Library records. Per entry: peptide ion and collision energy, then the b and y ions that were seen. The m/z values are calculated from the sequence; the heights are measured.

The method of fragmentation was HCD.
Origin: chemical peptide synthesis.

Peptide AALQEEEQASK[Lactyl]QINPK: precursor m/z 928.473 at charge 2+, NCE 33
143.081 172 b2
147.113 197 y1
244.166 999 y2
256.166 313 b3
358.208 699 y3
384.224 101 b4
471.293 198 y4
513.267 137 b5
599.351 214 y5
642.309 103 b6
799.467 129 y6
886.499 442 y7
957.536 361 y8
970.448 397 b9

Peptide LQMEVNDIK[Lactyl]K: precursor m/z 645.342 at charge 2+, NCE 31
147.113 186 y1
242.150 999 b2
347.229 513 y2
373.190 81 b3
394.729 6 y6^2+
459.251 12 y7^2+
460.313 154 y3
502.233 31 b4
524.771 16 y8^2+
575.340 117 y4
588.800 2 y9^2+
601.301 6 b5
689.383 260 y5
715.344 1 b6
788.451 268 y6
830.371 21 b7
917.494 269 y7
943.455 5 b8
1048.534 745 y8
1176.593 9 y9

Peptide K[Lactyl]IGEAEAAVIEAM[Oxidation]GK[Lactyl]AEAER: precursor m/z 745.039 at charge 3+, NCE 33
175.119 803 y1
304.162 130 y2
314.207 105 b2
375.199 241 y3
386.198 145 b7^2+
421.716 221 b8^2+
471.251 242 b9^2+
490.229 224 y8^2+
500.271 107 b4
504.241 276 y4
525.748 140 y9^2+
527.793 92 b10^2+
571.309 179 b5
575.278 709 y5
700.351 210 b6
701.350 112 b13^2+
771.388 415 b7
775.394 174 y6
832.416 999 y7
842.425 807 b8
941.494 535 b9
979.451 499 y8
1050.488 440 y9
1054.578 96 b10
1179.531 318 y10
1292.615 353 y11

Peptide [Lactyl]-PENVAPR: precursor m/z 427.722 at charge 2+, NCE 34
170.081 999 b1
175.119 616 y1
272.172 385 y2
299.124 236 b2
343.209 757 y3
413.167 125 b3
442.277 420 y4
512.235 51 b4
556.320 761 y5
685.363 590 y6

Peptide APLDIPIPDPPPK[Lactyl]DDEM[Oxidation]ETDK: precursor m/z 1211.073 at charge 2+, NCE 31
147.113 42 y1
169.097 95 b2
262.140 27 y2
282.181 95 b3
363.187 59 y3
397.208 721 b4
492.230 30 y4
510.292 957 b5
607.345 344 b6
639.265 12 y5
648.269 23 y10^2+
720.429 334 b7
745.322 560 y12^2+
768.308 70 y6
802.835 19 y13^2+
817.482 25 b8
851.362 304 y14^2+
883.335 47 y7
907.904 21 y15^2+
932.509 355 b9
956.430 139 y16^2+
998.362 8 y8
1012.972 22 y17^2+
1070.486 14 y18^2+
1080.506 7 b19^2+
1126.614 11 b11
1295.531 99 y10
1392.583 109 y11
1489.636 999 y12
1604.663 18 y13
1701.716 277 y14
1911.853 146 y16

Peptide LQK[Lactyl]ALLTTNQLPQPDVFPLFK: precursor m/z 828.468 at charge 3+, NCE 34
147.113 999 y1
242.150 365 b2
294.181 143 y2
442.266 534 b3
504.318 186 y4
513.303 149 b4
626.387 318 b5
651.386 153 y5
1187.646 282 y10

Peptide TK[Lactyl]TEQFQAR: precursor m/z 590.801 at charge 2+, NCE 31
175.119 601 y1
246.156 174 y2
302.171 530 b2
374.215 49 y3
403.219 147 b3
468.227 13 b7^2+
521.283 169 y4
540.278 47 y8^2+
649.342 148 y5
660.320 5 b5
778.384 266 y6
879.432 999 y7
1006.484 10 b8